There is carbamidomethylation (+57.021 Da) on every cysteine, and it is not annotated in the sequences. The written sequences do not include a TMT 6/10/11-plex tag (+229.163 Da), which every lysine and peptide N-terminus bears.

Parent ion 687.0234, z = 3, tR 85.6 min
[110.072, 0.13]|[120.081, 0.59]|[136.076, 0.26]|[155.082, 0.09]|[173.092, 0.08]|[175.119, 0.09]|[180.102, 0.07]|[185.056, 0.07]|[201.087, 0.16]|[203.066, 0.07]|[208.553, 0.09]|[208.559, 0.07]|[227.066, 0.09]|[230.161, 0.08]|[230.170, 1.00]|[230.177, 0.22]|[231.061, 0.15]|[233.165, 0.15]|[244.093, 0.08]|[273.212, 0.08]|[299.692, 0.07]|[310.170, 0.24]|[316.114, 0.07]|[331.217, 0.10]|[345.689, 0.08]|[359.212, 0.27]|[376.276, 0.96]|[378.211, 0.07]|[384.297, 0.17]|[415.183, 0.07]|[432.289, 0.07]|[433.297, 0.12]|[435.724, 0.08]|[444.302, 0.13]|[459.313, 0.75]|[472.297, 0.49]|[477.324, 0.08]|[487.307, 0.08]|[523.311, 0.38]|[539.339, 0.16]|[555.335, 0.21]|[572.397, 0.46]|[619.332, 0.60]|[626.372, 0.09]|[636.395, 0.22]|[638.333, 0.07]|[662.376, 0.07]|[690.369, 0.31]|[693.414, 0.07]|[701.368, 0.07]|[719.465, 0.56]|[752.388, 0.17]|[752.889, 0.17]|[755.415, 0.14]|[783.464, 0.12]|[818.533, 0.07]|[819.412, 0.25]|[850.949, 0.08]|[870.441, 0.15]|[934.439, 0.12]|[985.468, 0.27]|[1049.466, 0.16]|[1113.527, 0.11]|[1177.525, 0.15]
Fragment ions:
120.081 → immonium F
230.170 → whole tag
316.114 → AED internal
331.217 → a1
359.212 → b1
376.276 → y1
444.302 → a2
459.313 → y2-CH4SO
472.297 → b2
523.311 → y2
555.335 → b3-CH4SO
572.397 → y3-CH4SO
619.332 → b3
626.372 → b4-CH4SO
636.395 → y3
662.376 → a4
690.369 → b4
719.465 → y4-CH4SO
755.415 → b5-CH4SO
783.464 → y4
818.533 → y5-CH4SO
819.412 → b5
870.441 → b6-CH4SO
934.439 → b6
985.468 → b7-CH4SO
1049.466 → b7
1113.527 → b8-CH4SO
1177.525 → b8
Putative peptide: EIM(ox)AEDDQVFLM(ox)K (prob. 99%)
Monoisotopic mass: 2058.0419 Da; Share of listed intensity explained: 69%; Bond coverage: 12 of 12; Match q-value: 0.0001; Protein: Cytoplasmic dynein 1 light intermediate chain 1 (DYNC1LI1, Q9Y6G9); Residues: 366-378; Taxon: Homo sapiens; Precursor neutral mass: 2058.048 Da; Stretches of unproven order: none

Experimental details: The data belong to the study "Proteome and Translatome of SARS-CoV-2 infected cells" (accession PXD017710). In terms of species, the sample is from Homo sapiens. Methanol/chloroform precipitation, urea lysis, LysC/trypsin digestion, C18 SepPak desalting, TMT labelling, pooling, high-pH reversed-phase fractionation (8 fractions); Q Exactive HF. Conditions of this sample: run type: fraction series; material: cells; fraction: 3. The peptides result from digestion with trypsin. Note that the data were acquired on Q Exactive HF with HCD fragmentation.